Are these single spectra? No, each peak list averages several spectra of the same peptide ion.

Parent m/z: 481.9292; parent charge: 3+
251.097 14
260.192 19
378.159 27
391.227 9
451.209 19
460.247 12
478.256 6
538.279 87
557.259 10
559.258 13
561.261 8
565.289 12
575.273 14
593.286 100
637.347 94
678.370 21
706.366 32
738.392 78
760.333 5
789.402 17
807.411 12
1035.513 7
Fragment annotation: 260.192 y(2), 538.279 y(4), 637.347 y(5), 738.392 y(6), 391.227 b(3), 478.256 b(4), 593.286 b(5), 706.366 b(6), 807.411 b(7), 1035.513 y(9)-H2O, 460.247 b(4)-H2O, 575.273 b(5)-H2O, 789.402 b(7)-H2O, 565.289 a(5), 678.370 a(6), 251.097 int(YS), 378.159 int(VDY)
Sequence: KVYSDLTVDYLK
ID confidence: 0.99
Also possible: none in contention
Chemical formula: C67H106N14O21
Explained intensity: 91%

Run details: This one is from Zea mays. The spectra were recorded with CID fragmentation.